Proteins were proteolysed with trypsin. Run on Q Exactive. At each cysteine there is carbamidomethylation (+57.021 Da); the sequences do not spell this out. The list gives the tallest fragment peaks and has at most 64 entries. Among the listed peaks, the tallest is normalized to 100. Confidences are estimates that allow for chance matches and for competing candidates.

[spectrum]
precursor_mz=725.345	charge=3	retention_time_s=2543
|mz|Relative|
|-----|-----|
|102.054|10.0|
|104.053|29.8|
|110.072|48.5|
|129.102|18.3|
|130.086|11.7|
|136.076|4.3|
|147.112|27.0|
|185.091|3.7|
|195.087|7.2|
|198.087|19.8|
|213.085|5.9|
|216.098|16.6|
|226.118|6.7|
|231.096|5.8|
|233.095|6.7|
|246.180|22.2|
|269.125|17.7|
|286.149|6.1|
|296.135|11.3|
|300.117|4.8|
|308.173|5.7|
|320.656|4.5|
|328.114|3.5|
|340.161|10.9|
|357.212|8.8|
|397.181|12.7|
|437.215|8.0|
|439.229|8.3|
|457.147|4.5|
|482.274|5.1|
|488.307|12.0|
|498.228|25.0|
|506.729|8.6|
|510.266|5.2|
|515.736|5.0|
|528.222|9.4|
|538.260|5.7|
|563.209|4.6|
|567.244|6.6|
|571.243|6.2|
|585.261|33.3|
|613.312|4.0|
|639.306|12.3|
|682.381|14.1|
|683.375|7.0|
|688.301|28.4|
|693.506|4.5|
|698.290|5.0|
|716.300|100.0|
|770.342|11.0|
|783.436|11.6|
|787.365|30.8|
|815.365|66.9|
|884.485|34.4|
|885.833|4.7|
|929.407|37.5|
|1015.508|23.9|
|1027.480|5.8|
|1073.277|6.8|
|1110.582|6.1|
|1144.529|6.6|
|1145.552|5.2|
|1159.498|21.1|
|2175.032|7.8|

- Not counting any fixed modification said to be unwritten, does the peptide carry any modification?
  No, there is none to report.

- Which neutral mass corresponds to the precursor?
  Result 2173.013 Da; calc: (m/z − 1.00728) × 3.

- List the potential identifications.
  ERPDSMVNTEMTTGHIEVK
Probability: 0.99

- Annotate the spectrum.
  m/z 147.112: y1
m/z 246.180: y2
m/z 488.307: y4
m/z 682.381: y6
m/z 783.436: y7
m/z 884.485: y8
m/z 1015.508: y9
m/z 286.149: b2
m/z 498.228: b4
m/z 585.261: b5
m/z 716.300: b6
m/z 815.365: b7
m/z 929.407: b8
m/z 515.736: b9++
m/z 1159.498: b10
m/z 129.102: y1-H2O
m/z 130.086: y1-NH3
m/z 357.212: y3-H2O
m/z 269.125: b2-NH3
m/z 567.244: b5-H2O
m/z 698.290: b6-H2O
m/z 506.729: b9-H2O++
m/z 571.243: b10-H2O++
m/z 102.054: a1
m/z 688.301: a6
m/z 185.091: internal PD-CO
m/z 195.087: internal GH
m/z 198.087: internal NT-H2O
m/z 213.085: internal PD
m/z 216.098: internal NT
m/z 231.096: internal TE
m/z 233.095: internal MT
m/z 296.135: internal TGH
m/z 300.117: internal PDS
m/z 308.173: internal GHI
m/z 397.181: internal TTGH
m/z 437.215: internal GHIE
m/z 104.053: M immonium
m/z 110.072: H immonium